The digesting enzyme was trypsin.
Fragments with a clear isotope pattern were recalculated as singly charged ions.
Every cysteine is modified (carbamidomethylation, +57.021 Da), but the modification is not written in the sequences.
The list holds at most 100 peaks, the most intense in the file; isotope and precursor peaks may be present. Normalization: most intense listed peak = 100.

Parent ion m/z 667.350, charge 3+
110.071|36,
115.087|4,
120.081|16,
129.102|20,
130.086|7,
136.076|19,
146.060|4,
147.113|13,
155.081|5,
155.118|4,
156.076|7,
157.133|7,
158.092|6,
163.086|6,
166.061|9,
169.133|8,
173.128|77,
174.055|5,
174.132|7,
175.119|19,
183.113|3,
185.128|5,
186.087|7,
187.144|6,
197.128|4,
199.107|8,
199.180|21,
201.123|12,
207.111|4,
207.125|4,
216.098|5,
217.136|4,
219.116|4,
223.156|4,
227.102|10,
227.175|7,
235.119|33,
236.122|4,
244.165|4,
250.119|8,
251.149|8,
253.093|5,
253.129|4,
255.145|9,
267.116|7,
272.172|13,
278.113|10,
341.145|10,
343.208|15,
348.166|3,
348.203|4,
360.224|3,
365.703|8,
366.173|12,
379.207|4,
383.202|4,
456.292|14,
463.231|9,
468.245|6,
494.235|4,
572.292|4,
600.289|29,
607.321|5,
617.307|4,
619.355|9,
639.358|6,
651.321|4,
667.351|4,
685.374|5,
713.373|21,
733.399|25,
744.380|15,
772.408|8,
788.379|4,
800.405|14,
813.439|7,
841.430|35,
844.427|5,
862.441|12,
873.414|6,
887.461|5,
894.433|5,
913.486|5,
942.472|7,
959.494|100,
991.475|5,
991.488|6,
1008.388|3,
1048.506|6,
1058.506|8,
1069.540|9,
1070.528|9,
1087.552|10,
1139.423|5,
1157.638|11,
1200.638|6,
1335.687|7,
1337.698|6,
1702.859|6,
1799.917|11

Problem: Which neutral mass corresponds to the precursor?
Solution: Subtract 1.00728 from the m/z and multiply the result by 3: 1999.028 Da.

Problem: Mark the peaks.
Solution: 110.07 (H immonium), 136.08 (Y immonium), 157.13 (internal LA-CO), 158.09 (y1-NH3), 173.13 (a2), 174.13 (a2 iso1), 175.12 (y1), 183.11 (b2-H2O), 185.13 (internal LA), 199.11 (internal PE-CO), 201.12 (b2), 207.13 (internal PH-CO), 223.16 (internal HL-CO), 227.10 (internal PE), 235.12 (internal PH), 236.12 (internal PH iso1), 250.12 (internal NY-CO), 251.15 (internal HL), 253.09 (internal DH), 255.15 (y2-NH3), 272.17 (y2), 278.11 (internal NY), 341.15 (internal PEN), 343.21 (y3), 348.20 (internal LPH), 379.21 (internal HLQ), 456.29 (y4), 463.23 (internal PHLD), 468.25 (internal LQPE), 494.24 (internal DHLQ), 600.29 (internal PHLDH), 619.36 (y5), 667.35 (prec^3+), 713.37 (internal PHLDHL), 733.40 (y6), 772.41 (a7), 800.41 (b7), 844.43 (y7-H2O), 862.44 (y7), 913.49 (b8), 942.47 (y8-NH3), 959.49 (y8), 1069.54 (y9-H2O), 1070.53 (y9-NH3), 1087.55 (y9), 1200.64 (y10), 1337.70 (y11), 1702.86 (y14), 1799.92 (y15)

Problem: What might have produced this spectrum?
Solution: SLPHLDHLQPENYLAPR (0.99)

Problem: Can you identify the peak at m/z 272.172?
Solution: The ion y2 accounts for m/z 272.172: the last 2 residues (PR), charge 1+.

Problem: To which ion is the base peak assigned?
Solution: Ion y8 is the peak at m/z 959.494: the last 8 residues (PENYLAPR), charge 1+.

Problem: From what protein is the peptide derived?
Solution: Unc-112-related protein isoform X2 (LOC118275325, A0A9R0DQN7, Spodoptera frugiperda), residues 464 to 480 (not unique: other genes encoding it, 1).

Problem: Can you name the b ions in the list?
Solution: b2, b7 and b8.